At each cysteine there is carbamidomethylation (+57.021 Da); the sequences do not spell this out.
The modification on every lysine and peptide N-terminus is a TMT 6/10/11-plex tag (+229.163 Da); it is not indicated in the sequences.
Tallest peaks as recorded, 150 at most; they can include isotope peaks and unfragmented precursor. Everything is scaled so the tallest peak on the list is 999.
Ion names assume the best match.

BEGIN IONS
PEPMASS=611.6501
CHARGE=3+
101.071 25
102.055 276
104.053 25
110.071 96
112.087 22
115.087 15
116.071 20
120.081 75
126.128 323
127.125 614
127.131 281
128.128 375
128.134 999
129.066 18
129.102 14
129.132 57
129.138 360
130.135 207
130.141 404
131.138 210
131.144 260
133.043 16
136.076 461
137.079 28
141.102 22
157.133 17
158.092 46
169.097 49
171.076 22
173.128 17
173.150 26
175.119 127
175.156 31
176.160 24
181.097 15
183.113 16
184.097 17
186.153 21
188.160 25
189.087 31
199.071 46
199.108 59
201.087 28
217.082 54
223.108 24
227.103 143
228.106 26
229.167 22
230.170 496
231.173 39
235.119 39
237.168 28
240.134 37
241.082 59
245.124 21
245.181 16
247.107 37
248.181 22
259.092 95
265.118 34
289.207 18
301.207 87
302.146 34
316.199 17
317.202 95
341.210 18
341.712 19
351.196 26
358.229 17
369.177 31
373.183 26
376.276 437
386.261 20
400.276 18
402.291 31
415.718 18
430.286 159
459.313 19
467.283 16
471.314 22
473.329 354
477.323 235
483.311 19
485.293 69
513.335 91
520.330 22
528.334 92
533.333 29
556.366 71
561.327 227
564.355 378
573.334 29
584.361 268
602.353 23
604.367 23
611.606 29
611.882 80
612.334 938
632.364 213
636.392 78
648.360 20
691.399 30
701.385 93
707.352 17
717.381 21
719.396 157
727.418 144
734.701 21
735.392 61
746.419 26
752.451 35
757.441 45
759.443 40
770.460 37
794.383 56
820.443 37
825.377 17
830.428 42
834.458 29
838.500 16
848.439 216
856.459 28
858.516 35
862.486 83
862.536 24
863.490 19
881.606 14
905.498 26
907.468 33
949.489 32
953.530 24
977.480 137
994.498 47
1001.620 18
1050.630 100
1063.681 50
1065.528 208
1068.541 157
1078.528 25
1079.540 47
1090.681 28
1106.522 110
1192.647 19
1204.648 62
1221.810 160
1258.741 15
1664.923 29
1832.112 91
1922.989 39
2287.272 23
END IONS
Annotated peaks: y1 +K (376.28), y2 +T (477.32), y3 +S (564.36), y4 +Y (727.42), y5 +E (856.46), b1 +S (317.20), b2 +L (430.29), b3 +M (561.33), b4 +A (632.36), b5 +S (719.40), b6 +E (848.44), b7 +E (977.48), b8 +E (1106.52), y2-18 (459.31), b5-18 (701.39), b6-18 (830.43), a1 (289.21), a2 (402.29), a3 (533.33), a4 (604.37), a5 (691.40), a6 (820.44), a7 (949.49), a8 (1078.53), Imm-E (102.06), Imm-M (104.05), Imm-Y (136.08), whole tag (230.17), reporter (126.13), reporter (127.13), reporter (127.13), reporter (128.13), reporter (128.13), reporter (129.13), reporter (129.14), reporter (130.14), reporter (130.14), reporter (131.14), reporter (131.14), Imm-Y isotope (137.08), whole tag isotope (231.17)
Call: SLMASEEEYSTK - 0.99
PTMs: only the fixed ones
Formula: C73[13C]8H131N15[15N]2O28S
Precursor error: +0.3 ppm
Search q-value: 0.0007
Observed mass: 1831.928 Da
Residues whose order the peaks leave open: none

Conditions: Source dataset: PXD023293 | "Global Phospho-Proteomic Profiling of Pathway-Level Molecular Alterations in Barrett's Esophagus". Taxon: Homo sapiens. Experimental condition: material: esophageal biopsy; multiplexed: Barrett's esophagus, paired adjacent normal and non-Barrett's control biopsies. The digest was prepared with trypsin. Data acquired on Q Exactive HF-X. Peaks come from MaxQuant's processed lists, in which most multiply charged fragments are given as 1+.